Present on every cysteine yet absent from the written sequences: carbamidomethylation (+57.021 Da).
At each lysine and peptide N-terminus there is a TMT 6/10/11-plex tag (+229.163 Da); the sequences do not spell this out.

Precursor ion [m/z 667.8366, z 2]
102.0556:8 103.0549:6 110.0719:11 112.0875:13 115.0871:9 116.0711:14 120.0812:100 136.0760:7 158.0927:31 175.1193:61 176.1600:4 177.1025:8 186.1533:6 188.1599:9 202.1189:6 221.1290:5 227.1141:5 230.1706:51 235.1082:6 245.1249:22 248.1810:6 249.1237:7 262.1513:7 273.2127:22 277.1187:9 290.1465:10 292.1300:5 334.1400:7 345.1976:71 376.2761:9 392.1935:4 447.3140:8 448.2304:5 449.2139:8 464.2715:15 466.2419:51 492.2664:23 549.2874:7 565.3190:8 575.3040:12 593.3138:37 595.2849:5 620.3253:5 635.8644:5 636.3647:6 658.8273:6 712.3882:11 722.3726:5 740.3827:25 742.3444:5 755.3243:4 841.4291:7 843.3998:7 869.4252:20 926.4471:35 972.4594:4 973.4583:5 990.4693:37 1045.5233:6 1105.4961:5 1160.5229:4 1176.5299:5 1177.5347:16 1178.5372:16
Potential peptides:
#1 DFTFEGFSR	99%
From protein: Protein zer-1 homolog (Zer1, Q80ZJ6) | Protein positions: 168-176 | Neutral mass: 1333.659 Da | Residues the ladder does not order: none
Peak labels: [(175.1193, "y1"), (262.1513, "y2"), (466.2419, "y4"), (595.2849, "y5"), (843.3998, "y7"), (990.4693, "y8"), (345.1976, "b1"), (492.2664, "b2"), (593.3138, "b3"), (740.3827, "b4"), (869.4252, "b5"), (926.4471, "b6"), (158.0927, "y1-NH3"), (245.1249, "y2-NH3"), (392.1935, "y3-NH3"), (448.2304, "y4-H2O"), (449.2139, "y4-NH3"), (972.4594, "y8-H2O"), (575.3040, "b3-H2O"), (722.3726, "b4-H2O"), (464.2715, "a2"), (565.3190, "a3"), (712.3882, "a4"), (841.4291, "a5"), (658.8273, "parent-H2O^2"), (221.1290, "internal FT-CO"), (235.1082, "internal FS"), (249.1237, "internal FT"), (277.1187, "internal FE"), (292.1300, "internal GFS"), (334.1400, "internal FEG"), (102.0556, "E immonium"), (112.0875, "R-NH3 immonium"), (120.0812, "F immonium"), (230.1706, "tag ion"), (973.4583, "y8-H2O M+1")]

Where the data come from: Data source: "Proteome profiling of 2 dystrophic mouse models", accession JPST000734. The sample was taken from Mus musculus. Recorded for this sample: strain: C57BL/6 background; material: tibialis anterior muscle; health: mixed: healthy and Duchenne muscular dystrophy models; multiplexed genotypes: wild type, mdx, mdx52 (3 mice each); fraction: IEF fraction 32. Protease: trypsin. Spectra were acquired by HCD fragmentation; the instrument was Q Exactive.